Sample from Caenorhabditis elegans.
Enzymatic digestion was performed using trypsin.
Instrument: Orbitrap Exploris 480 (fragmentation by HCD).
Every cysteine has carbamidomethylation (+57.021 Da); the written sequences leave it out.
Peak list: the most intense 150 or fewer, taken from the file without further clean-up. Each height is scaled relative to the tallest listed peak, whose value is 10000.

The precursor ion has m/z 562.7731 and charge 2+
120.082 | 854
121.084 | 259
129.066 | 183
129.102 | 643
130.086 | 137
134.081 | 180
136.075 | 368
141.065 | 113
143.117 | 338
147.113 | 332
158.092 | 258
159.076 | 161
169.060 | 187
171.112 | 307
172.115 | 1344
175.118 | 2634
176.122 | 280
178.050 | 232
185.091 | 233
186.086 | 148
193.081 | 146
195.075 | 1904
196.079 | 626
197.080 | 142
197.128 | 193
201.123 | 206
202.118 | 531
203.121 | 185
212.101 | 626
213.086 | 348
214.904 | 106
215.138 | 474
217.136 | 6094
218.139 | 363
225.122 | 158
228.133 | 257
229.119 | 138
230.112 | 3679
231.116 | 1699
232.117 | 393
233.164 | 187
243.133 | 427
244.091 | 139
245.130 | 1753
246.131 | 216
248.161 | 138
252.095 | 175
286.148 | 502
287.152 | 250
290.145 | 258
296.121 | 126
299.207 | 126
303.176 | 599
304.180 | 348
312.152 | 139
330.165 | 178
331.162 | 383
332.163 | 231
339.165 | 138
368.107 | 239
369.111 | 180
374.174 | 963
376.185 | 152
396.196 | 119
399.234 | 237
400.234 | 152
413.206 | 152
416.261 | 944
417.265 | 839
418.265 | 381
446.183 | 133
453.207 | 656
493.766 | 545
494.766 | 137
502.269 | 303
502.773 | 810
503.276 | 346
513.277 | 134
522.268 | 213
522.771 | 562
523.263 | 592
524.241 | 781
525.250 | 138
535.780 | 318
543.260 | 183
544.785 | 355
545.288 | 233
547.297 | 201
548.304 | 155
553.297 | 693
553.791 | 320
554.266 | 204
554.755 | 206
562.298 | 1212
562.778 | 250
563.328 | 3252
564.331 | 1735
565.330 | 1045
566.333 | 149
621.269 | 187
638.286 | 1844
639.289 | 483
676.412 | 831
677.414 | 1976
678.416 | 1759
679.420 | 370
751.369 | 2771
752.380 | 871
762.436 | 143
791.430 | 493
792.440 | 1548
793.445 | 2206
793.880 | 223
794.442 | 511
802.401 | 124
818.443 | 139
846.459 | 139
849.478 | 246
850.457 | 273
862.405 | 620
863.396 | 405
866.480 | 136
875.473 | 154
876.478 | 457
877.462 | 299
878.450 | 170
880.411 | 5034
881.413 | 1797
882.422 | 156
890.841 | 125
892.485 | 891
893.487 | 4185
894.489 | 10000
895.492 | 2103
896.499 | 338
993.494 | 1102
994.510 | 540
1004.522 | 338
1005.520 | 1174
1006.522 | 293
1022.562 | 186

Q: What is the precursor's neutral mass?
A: The neutral mass is 1123.532 Da, from (m/z − 1.00728) × 2.

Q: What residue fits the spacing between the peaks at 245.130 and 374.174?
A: The interval measures 129.044 and matches glutamate (E), residue mass 129.043.

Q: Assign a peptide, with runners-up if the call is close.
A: MLELNAYDR, 0.99

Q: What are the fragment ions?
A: 217.136 is a2; 880.411 is y7; 751.369 is y6; 175.118 is y1; 638.286 is y5; 881.413 is y7 isotope; 245.130 is b2; 993.494 is y8; 374.174 is b3; 524.241 is y4; 453.207 is y3; 862.405 is y7-H2O; 639.289 is y5 isotope; 136.075 is Imm-Y; 218.139 is a2 isotope; 176.122 is y1 isotope; 158.092 is y1-NH3; 290.145 is y2; 246.131 is b2 isotope; 882.422 is y7 2nd isotope; 376.185 is y6(2+); 525.250 is y4 isotope

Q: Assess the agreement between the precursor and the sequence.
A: From the calculated m/z, 562.7739, an error of -1.4 ppm follows.

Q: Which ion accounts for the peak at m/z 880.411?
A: It is y7 at m/z 880.411: the last 7 residues (ELNAYDR), charge 1+.

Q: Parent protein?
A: Nsp1_C domain-containing protein (npp-11, O01576), residues 631 to 639.